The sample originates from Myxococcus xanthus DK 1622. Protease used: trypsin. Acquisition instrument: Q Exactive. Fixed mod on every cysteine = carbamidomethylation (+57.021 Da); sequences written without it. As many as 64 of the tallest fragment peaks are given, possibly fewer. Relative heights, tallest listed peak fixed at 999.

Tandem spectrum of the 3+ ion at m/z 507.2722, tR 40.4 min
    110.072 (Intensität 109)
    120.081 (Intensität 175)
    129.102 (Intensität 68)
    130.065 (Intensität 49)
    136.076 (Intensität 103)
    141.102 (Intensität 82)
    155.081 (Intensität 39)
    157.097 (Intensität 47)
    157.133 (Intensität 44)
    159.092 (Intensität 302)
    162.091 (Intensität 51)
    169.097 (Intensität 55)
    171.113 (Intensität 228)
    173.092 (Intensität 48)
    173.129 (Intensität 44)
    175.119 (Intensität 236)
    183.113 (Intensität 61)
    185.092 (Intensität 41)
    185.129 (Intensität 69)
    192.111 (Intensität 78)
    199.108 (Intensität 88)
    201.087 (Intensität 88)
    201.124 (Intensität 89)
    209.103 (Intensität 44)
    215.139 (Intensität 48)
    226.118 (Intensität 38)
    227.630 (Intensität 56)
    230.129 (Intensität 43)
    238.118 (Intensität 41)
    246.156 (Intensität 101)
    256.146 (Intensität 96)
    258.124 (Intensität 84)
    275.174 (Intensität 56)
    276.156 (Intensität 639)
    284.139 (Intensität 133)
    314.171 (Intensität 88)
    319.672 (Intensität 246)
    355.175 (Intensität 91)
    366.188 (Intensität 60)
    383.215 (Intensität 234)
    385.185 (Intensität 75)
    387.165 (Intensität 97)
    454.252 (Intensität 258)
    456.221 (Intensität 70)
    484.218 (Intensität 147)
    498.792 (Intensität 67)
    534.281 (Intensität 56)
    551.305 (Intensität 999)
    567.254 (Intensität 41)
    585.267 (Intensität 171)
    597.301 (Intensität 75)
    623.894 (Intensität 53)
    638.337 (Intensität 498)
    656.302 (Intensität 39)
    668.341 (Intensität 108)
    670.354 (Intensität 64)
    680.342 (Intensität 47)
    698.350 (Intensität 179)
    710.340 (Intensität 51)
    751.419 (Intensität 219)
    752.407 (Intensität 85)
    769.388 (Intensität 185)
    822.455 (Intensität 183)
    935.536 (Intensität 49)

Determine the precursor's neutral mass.
1518.795 Da, which is the difference m/z − 1.00728 multiplied by 3.

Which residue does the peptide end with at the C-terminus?
That is arginine (R).

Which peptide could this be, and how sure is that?
TPWAEIALSPAHAR (confidence 99%)

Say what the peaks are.
110.072 (immonium H), 141.102 (internal PA-CO), 157.097 (internal SP-CO), 157.133 (internal IA-CO), 159.092 (immonium W), 169.097 (internal PA), 171.113 (a2), 173.092 (internal AE-CO), 173.129 (internal LS-CO), 175.119 (y1), 183.113 (internal LS-H2O), 185.092 (internal SP), 185.129 (internal IA), 192.111 (y3^2+), 199.108 (b2), 201.087 (internal AE), 201.124 (internal LS), 209.103 (internal AH), 227.630 (y4^2+), 230.129 (internal WA-CO), 246.156 (y2), 256.146 (internal PW-CO), 258.124 (internal WA), 276.156 (y5^2+), 284.139 (internal PW), 314.171 (internal AEI), 319.672 (y6^2+), 355.175 (internal PWA), 366.188 (y3-NH3), 383.215 (y3), 385.185 (b3), 387.165 (internal WAE), 454.252 (y4), 456.221 (b4), 484.218 (internal PWAE), 534.281 (y5-NH3), 551.305 (y5), 567.254 (b5-H2O), 585.267 (b5), 597.301 (internal PWAEI), 638.337 (y6), 668.341 (internal PWAEIA), 670.354 (a6), 680.342 (b6-H2O), 698.350 (b6), 751.419 (y7), 769.388 (b7), 822.455 (y8), 935.536 (y9)

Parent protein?
Peptidase, M19 family (MXAN_3638, Q1D698), residues 227 to 240.

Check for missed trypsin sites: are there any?
No missed sites.

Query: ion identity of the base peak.
The ion y5 gives the peak at m/z 551.305; it corresponds to the last 5 residues (PAHAR), charge 1+.

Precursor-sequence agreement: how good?
Error +0.3 ppm vs. calculated m/z 507.2720.